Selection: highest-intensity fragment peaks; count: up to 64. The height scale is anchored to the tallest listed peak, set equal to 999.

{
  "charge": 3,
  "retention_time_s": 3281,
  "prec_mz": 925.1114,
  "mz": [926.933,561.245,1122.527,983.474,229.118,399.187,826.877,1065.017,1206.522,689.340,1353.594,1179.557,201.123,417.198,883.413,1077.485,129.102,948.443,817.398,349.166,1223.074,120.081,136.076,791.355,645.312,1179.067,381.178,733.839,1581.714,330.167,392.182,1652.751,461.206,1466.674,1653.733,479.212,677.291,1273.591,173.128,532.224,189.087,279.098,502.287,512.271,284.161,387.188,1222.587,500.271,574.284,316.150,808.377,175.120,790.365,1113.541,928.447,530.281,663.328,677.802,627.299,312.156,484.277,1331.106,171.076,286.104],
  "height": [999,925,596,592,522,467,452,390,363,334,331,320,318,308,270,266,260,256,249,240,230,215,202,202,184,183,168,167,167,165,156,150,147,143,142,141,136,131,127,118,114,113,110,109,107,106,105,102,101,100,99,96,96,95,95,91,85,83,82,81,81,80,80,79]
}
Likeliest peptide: LDTSLDYLSLADLFEEMQKPDCAR
Match probability: 99%
Other candidates: none
Mods: none; Calculated mass: 2772.2986 Da; Share of listed intensity explained: 82%; Backbone bonds with an ion: 20 of 23; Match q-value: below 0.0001; Species: Akkermansia muciniphila; Measured neutral mass: 2772.312 Da
Fragment assignments: 175.120 -> y1, 349.166 -> y3, 561.245 -> y5, 689.340 -> y6, 817.398 -> y7, 948.443 -> y8, 1077.485 -> y9, 1206.522 -> y10, 1353.594 -> y11, 677.291 -> y11++, 1466.674 -> y12, 733.839 -> y12++, 1581.714 -> y13, 791.355 -> y13++, 1652.751 -> y14, 826.877 -> y14++, 883.413 -> y15++, 926.933 -> y16++, 983.474 -> y17++, 1065.017 -> y18++, 1122.527 -> y19++, 1179.067 -> y20++, 1222.587 -> y21++, 229.118 -> b2, 330.167 -> b3, 417.198 -> b4, 530.281 -> b5, 645.312 -> b6, 808.377 -> b7, 312.156 -> b3-H2O, 399.187 -> b4-H2O, 512.271 -> b5-H2O, 627.299 -> b6-H2O, 790.365 -> b7-H2O, 201.123 -> a2, 502.287 -> a5, 171.076 -> internal TS-H2O, 189.087 -> internal TS, 279.098 -> internal DY, 316.150 -> internal SLD, 387.188 -> internal SLAD, 392.182 -> internal LDY, 479.212 -> internal SLDY, 120.081 -> imm F, 136.076 -> imm Y

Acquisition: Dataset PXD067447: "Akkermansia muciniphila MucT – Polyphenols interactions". The biological source of the sample is Akkermansia muciniphila ATCC BAA-835. Conditions of this sample: strain: MucT (ATCC BAA-835); material: cells; medium: basal medium; treatment: vehicle control; time: 12 h. Proteins were cut into peptides with trypsin. The fragmentation method was HCD, and the measurements were made on Orbitrap Exploris 480.